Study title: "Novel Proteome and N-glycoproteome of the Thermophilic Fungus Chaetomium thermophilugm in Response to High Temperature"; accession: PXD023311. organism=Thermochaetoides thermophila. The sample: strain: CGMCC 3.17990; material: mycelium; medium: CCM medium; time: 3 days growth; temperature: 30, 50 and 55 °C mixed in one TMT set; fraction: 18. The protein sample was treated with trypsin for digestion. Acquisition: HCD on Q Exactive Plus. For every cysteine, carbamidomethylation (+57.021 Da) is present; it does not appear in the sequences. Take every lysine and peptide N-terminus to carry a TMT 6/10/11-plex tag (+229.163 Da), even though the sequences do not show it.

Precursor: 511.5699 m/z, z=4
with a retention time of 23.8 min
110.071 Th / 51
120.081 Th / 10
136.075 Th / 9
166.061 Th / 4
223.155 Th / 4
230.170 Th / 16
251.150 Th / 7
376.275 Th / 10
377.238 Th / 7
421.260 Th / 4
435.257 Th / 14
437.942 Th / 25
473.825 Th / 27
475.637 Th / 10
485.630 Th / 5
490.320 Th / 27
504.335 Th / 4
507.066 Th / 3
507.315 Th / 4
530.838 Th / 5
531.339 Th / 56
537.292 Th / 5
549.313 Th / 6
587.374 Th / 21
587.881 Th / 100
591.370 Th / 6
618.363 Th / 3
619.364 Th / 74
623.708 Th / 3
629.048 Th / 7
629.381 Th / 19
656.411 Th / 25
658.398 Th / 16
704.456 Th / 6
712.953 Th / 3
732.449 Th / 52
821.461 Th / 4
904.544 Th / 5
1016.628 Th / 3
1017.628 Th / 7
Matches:
- FIEIHLDKVNK (secure, 99%)
Mods: only the fixed ones
Molecular formula: C87[13C]12H162N19[15N]3O23
Precursor mass error: +0.4 ppm
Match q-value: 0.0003
Organism: Chaetomium thermophilum
Precursor neutral mass: 2042.250 Da
Residues whose order the peaks leave open: V9-N10
Assignments:
587.88: y6++
619.36: b3
531.34: y5++
732.45: b4
110.07: imm. H
473.83: y4++
490.32: b2
656.41: y7++
437.94: y7+++
230.17: whole tag
435.26: b5++
120.08: imm. F
475.64: y8+++
376.28: y1
251.15: IH internal
377.24: b1
549.31: b7++
591.37: a3
704.46: a4
485.63: b8+++
223.16: IH-CO internal
507.32: precursor-NH3++++
712.95: y8++
507.07: precursor-H2O++++